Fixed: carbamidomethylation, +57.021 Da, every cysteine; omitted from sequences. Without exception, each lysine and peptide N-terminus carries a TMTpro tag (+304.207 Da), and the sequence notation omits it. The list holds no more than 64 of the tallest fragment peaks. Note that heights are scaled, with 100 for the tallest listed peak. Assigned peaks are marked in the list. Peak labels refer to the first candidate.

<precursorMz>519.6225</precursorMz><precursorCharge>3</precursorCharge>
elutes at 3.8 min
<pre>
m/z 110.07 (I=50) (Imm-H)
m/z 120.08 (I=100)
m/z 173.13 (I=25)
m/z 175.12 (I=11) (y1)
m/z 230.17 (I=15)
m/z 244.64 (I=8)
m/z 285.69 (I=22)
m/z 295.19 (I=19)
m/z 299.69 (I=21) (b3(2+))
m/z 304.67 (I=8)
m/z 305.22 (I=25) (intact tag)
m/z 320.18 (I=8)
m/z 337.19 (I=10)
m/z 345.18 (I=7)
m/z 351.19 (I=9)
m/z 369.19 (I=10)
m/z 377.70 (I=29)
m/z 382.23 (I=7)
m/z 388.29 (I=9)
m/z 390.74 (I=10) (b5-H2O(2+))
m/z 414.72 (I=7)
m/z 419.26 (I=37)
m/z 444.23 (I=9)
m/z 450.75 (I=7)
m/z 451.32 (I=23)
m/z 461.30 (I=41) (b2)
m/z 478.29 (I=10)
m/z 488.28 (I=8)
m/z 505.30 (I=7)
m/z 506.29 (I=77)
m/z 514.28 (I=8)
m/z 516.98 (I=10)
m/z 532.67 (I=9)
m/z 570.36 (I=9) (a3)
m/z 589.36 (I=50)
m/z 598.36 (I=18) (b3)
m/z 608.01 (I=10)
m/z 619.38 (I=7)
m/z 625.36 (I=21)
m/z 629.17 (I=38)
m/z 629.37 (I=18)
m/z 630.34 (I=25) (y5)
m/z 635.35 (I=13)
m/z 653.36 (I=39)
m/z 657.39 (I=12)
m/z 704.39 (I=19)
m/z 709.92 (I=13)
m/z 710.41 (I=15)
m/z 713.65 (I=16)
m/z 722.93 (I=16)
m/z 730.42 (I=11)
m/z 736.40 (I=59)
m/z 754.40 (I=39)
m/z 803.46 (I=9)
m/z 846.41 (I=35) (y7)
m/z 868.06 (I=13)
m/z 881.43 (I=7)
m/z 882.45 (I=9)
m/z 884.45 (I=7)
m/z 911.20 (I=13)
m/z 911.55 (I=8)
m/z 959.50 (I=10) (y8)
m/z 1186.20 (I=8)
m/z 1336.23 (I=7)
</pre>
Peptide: VGHLSEPLMNR
Probability correct: 0.98
Molecular formula: C61[13C]7H114N18[15N]2O19S
Theoretical neutral mass: 1555.8465 Da
Backbone bonds with an ion: 5 of 10
Observed mass: 1555.846 Da
Order taken from the database: V1-G2, S5-E6, P7-N10

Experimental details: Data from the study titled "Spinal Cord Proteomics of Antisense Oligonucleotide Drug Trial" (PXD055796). The biological source of the sample is Homo sapiens. Sample details: run type: fraction series; material: spinal cord tissue; extract: high-pH reversed-phase peptide fraction; fraction: 86. The digest was prepared with trypsin. Fragment spectra were generated by HCD and measured on Orbitrap Astral.